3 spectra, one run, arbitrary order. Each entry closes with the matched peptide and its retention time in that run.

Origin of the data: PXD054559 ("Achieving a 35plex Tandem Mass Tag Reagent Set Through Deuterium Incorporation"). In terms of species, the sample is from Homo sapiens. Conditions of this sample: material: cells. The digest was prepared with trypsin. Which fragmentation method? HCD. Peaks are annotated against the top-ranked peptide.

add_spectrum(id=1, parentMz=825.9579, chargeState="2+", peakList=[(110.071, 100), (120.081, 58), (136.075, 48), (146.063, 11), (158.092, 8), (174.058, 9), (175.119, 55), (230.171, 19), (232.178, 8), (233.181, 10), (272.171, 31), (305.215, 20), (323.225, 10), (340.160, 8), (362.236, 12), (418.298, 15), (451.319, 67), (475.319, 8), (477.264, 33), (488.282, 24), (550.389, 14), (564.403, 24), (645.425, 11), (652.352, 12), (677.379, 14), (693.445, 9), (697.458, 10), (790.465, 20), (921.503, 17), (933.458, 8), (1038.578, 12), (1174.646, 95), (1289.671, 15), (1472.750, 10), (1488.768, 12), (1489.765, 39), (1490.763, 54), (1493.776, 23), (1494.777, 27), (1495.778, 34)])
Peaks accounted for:
m/z 158.092: y1-NH3
m/z 175.119: y1
m/z 305.215: tag ion
m/z 362.236: b1
m/z 477.264: b2
m/z 488.282: y4
m/z 677.379: b4
m/z 790.465: b5
m/z 921.503: b6
m/z 1174.646: y10
m/z 1289.671: y11
Proposed peptide: (+304.21)-GN(+0.98)SIIMLEALER
Confidence: 0.99
Competing matches: none
Retention time: 84.9 min

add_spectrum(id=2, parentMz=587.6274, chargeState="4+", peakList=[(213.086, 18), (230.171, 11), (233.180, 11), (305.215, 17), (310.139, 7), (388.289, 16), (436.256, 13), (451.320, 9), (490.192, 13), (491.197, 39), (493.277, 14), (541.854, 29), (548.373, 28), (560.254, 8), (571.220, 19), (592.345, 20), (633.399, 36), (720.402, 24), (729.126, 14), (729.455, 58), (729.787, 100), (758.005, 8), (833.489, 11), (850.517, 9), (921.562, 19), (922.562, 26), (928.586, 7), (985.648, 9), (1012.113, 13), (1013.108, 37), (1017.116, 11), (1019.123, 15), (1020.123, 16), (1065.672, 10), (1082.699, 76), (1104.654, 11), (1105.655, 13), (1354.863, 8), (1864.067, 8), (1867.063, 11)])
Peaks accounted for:
m/z 305.215: tag ion
m/z 436.256: b1
m/z 451.320: y1
m/z 493.277: b2
m/z 541.854: y7^2
m/z 548.373: y2
m/z 592.345: b3
m/z 633.399: b6^2
m/z 720.402: b4
m/z 758.005: y8^2
m/z 833.489: b5
m/z 985.648: y6
m/z 1065.672: y7-NH3
m/z 1082.699: y7
Proposed peptide: (+304.21)-MGVQLK(+304.21)PPALRPK(+304.21)
Confidence: 0.99
Competing matches: none
Retention time: 57.2 min

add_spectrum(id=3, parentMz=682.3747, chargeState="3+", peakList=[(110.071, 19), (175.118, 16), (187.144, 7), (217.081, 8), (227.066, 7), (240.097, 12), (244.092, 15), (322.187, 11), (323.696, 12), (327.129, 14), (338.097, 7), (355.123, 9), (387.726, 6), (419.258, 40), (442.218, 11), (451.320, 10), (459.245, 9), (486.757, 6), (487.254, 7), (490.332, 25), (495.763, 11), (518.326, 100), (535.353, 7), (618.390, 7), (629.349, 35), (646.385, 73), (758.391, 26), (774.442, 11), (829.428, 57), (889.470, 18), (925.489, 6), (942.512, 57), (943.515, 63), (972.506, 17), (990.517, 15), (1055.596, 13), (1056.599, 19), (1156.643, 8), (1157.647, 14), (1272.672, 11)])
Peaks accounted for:
m/z 110.071: H immonium
m/z 175.118: y1
m/z 217.081: internal-DT
m/z 244.092: internal-QD
m/z 322.187: y2
m/z 419.258: b2
m/z 442.218: y3-NH3
m/z 459.245: y3
m/z 490.332: a3
m/z 518.326: b3
m/z 618.390: a4
m/z 629.349: y5
m/z 646.385: b4
m/z 758.391: y6
m/z 774.442: b5
m/z 829.428: y7
m/z 889.470: b6
m/z 925.489: y8-NH3
m/z 942.512: y8
m/z 943.515: y8+i
m/z 972.506: b7-H2O
m/z 990.517: b7
m/z 1055.596: y9
m/z 1156.643: y10
Proposed peptide: (+304.21)-GGVQQDTILAEGLHFR
Confidence: 0.99
Competing matches: none
Retention time: 62.3 min